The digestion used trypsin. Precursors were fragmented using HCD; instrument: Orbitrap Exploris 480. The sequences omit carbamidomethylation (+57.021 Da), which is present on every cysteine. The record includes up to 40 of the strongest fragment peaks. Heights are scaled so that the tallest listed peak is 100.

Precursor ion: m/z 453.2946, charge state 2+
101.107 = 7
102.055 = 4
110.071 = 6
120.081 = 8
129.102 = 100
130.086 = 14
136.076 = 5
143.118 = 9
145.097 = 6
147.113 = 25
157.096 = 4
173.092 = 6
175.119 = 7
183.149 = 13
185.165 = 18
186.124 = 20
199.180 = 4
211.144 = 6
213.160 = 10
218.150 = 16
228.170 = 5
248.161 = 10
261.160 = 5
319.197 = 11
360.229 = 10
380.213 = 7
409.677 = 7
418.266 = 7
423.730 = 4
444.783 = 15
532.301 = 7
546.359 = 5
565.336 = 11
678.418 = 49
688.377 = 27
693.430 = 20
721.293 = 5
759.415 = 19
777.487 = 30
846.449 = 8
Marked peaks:
147.113	y1 +K
248.161	y2 +T
319.197	y3 +A
418.266	y4 +V
565.336	y5 +F
678.418	y6 +L
777.487	y7 +V
228.170	b2 +KV
129.102	y1-H2O
130.086	y1-NH3
211.144	b2-NH3
101.107	a1
444.783	precursor-NH3^2
360.229	internal VLF
120.081	immonium F
Best match: KVLFVATK - high
Elemental formula: C44H76N10O10 | Monoisotopic mass: 904.5746 Da | Precursor mass error: +0.1 ppm | Matched intensity: 56% | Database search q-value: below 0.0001 | Stretches of unproven order: none